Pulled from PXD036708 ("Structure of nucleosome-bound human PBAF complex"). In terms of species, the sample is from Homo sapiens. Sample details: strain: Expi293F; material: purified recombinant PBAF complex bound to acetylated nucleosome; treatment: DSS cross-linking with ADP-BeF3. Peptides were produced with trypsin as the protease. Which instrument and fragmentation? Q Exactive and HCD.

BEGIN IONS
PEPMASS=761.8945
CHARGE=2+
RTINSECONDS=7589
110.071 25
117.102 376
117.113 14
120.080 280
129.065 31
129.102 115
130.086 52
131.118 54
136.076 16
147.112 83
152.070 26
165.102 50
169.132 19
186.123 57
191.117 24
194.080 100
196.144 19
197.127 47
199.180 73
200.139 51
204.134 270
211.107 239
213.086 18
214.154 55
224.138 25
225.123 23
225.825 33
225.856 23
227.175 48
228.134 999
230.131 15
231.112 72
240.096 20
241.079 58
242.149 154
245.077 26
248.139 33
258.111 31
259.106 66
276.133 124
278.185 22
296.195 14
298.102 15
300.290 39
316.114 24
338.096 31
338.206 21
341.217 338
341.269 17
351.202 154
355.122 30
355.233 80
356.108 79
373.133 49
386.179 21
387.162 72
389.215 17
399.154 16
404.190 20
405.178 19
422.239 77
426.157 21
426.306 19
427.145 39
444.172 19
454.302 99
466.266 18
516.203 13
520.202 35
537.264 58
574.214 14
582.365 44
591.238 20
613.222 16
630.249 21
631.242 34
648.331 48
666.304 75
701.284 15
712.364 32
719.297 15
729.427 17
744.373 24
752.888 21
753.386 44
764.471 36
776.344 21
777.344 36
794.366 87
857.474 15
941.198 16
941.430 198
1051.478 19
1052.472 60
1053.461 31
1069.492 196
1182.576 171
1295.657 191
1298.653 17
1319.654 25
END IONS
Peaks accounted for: 147.112 [y1], 204.134 [y2], 351.202 [y3], 422.239 [y4], 537.264 [y5], 666.304 [y6], 794.366 [y7], 941.430 [y8], 1069.492 [y9], 1182.576 [y10], 1295.657 [y11], 648.331 [y11++], 712.364 [y12++], 228.134 [b2], 341.217 [b3], 454.302 [b4], 582.365 [b5], 729.427 [b6], 1319.654 [b11], 129.102 [y1-H2O], 130.086 [y1-NH3], 186.123 [y2-H2O], 777.344 [y7-NH3], 1051.478 [y9-H2O], 1052.472 [y9-NH3], 211.107 [b2-NH3], 200.139 [a2], 426.306 [a4], 752.888 [precursor-H2O++], 753.386 [precursor-NH3++], 199.180 [int(LL-CO)], 214.154 [int(QL-CO)], 227.175 [int(LL)], 242.149 [int(QL)], 245.077 [int(ED)], 248.139 [int(QF-CO)], 276.133 [int(QF)], 298.102 [int(EDA-H2O)], 316.114 [int(EDA)], 355.122 [int(QED-H2O)], 355.233 [int(QLL)], 373.133 [int(QED)], 387.162 [int(FQE-H2O)], 389.215 [int(LQF)], 404.190 [int(QFQ)], 405.178 [int(FQE)], 444.172 [int(QEDA)], 520.202 [int(FQED)], 120.080 [imm. F]
Interpretation: VQLLQFQEDAFGK
Confidence: very strong
Other contenders: none
Matched intensity: 73%
Bond coverage: 12 of 12
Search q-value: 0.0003
Protein's organism: Homo sapiens
Observed mass: 1521.774 Da
Specificity: one end was not made by the enzyme
Residues whose order the peaks leave open: none